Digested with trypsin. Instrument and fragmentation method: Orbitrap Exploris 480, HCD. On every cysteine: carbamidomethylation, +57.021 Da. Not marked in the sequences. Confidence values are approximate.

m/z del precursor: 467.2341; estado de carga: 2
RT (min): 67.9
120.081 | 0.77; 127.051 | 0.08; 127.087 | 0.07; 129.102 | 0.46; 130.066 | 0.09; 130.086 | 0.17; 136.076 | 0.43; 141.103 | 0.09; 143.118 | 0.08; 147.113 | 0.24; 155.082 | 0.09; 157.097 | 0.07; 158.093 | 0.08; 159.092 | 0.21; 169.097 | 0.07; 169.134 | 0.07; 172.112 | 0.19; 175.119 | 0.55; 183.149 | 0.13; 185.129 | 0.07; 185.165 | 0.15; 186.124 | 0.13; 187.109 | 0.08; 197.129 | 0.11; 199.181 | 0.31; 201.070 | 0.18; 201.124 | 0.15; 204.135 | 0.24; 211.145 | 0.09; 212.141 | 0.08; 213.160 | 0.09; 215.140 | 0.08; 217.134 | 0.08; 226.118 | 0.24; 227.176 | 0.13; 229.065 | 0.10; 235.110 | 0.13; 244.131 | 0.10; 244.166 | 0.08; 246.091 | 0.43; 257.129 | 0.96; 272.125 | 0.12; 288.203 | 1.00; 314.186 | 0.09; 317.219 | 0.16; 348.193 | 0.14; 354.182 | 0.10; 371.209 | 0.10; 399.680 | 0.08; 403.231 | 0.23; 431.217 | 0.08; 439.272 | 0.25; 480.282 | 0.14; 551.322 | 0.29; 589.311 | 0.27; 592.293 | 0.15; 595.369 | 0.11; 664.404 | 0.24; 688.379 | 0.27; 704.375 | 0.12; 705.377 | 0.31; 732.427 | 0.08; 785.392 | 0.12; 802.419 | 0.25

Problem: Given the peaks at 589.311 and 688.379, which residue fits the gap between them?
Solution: The residue matching the gap of 99.068 is valine (V), residue mass 99.068.

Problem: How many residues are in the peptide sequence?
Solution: 7 amino acid residues.

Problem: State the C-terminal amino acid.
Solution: R, arginine.

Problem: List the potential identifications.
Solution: MNVWDIR
Confidence in the match: confident

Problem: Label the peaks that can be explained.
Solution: y1-NH3+ at 158.093; Imm-W at 159.092; y1+ at 175.119; b2-NH3+ at 229.065; b2+ at 246.091; y2+ at 288.203; y3+ at 403.231; y4+ at 589.311; y5+ at 688.379; y6-NH3+ at 785.392; y6+ at 802.419

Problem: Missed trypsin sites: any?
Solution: No missed cleavages.

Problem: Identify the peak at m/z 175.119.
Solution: That peak, m/z 175.119, is y1+: the last residue (R), charge 1+.

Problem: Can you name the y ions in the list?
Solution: y1, y2, y3, y4, y5 and y6.